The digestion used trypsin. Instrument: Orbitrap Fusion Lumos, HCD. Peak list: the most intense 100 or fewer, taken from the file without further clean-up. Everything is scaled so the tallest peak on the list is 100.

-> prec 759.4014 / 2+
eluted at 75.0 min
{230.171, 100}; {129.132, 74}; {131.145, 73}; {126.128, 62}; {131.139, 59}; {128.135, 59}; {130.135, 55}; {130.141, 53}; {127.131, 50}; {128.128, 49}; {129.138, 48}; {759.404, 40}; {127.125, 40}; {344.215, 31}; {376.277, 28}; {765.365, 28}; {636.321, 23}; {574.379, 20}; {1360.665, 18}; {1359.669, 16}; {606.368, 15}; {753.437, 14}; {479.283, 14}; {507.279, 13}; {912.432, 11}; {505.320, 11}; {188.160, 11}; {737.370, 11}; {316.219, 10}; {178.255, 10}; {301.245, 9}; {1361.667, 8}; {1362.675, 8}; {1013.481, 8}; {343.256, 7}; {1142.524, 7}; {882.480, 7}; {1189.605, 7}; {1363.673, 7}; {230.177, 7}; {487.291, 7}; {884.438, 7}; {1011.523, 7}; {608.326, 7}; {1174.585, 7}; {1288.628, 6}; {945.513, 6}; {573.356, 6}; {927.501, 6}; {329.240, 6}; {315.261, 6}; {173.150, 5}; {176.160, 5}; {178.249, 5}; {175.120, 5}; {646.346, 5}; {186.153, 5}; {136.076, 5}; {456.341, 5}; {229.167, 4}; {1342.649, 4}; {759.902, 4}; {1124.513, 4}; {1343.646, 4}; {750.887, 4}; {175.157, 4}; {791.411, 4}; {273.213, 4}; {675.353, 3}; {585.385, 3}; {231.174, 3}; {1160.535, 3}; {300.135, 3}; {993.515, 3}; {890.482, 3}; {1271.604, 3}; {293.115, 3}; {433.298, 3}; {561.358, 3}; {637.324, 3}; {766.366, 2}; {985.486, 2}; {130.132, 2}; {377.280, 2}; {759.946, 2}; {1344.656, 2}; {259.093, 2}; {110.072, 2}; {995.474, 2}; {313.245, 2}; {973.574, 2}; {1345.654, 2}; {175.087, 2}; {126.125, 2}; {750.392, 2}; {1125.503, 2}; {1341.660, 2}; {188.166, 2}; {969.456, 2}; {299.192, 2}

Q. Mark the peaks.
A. 230.17: whole tag | 129.13: reporter ion | 131.15: reporter ion | 126.13: reporter ion | 131.14: reporter ion | 128.14: reporter ion | 130.14: reporter ion | 130.14: reporter ion | 127.13: reporter ion | 128.13: reporter ion | 129.14: reporter ion | 759.40: precursor++ | 127.13: reporter ion | 344.22: b_1 | 376.28: y_1 | 765.37: b_4 | 636.32: b_3 | 606.37: y_3 | 753.44: y_4 | 479.28: a_2 | 507.28: b_2 | 912.43: b_5 | 505.32: y_2 | 737.37: a_4 | 316.22: a_1 | 1013.48: b_6 | 1142.52: b_7 | 882.48: y_5 | 884.44: a_5 | 1011.52: y_6 | 608.33: a_3 | 1174.59: y_7 | 136.08: Y immonium | 759.90: precursor++ isotope | 1124.51: b_7-H2O | 750.89: precursor-NH3++ | 231.17: whole tag isotope | 993.52: y_6-H2O | 637.32: b_3 isotope | 766.37: b_4 isotope | 985.49: a_6 | 130.13: reporter ion | 377.28: y_1 isotope | 995.47: b_6-H2O | 126.13: reporter ion | 750.39: precursor-H2O++

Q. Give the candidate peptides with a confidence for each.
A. [TMT6plex]-NYEEFTEK[TMT6plex] - 0.99

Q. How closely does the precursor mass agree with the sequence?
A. Since the calculated m/z is 759.3980, the error works out to +4.4 ppm.

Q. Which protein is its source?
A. Metal dependent phosphohydrolase (Dhaf_0150, B8FZD5), residues 15 to 22.

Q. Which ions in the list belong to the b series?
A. b1, b2, b3, b4, b5, b6 and b7.